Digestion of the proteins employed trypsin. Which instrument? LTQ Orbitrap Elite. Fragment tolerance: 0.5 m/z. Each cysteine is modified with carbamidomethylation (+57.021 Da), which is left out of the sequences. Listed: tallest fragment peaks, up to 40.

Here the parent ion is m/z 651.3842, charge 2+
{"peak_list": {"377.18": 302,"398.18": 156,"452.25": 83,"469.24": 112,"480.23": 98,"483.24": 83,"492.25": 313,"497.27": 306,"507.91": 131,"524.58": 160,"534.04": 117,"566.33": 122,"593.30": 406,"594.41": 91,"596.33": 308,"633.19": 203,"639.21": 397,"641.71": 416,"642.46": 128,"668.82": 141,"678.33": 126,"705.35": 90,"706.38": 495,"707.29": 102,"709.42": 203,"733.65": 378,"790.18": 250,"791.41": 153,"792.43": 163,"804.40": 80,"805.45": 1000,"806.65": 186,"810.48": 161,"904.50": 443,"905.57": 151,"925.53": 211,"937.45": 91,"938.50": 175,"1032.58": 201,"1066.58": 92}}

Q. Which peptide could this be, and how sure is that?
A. LGVQVVITDPEK(+4.03) (prob. 99%)

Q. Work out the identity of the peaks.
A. y3 377.18, b4 398.18, a5 469.24, b5-NH3 480.23, y4 492.25, b5 497.27, y10^2+ 566.33, y5 593.30, y5 13C 594.41, b6 596.33, prec-H2O^2+ 642.46, y6 706.38, y6 13C 707.29, b7 709.42, b8-H2O 792.43, y7 805.45, b8 810.48, y8 904.50, y8 13C 905.57, b9 925.53, y9 1032.58

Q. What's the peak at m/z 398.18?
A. The peak at m/z 398.18 is assigned to b4, which represents the first 4 residues (LGVQ), charge 1+.

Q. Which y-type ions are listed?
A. y3, y4, y5, y6, y7, y8, y9 and y10.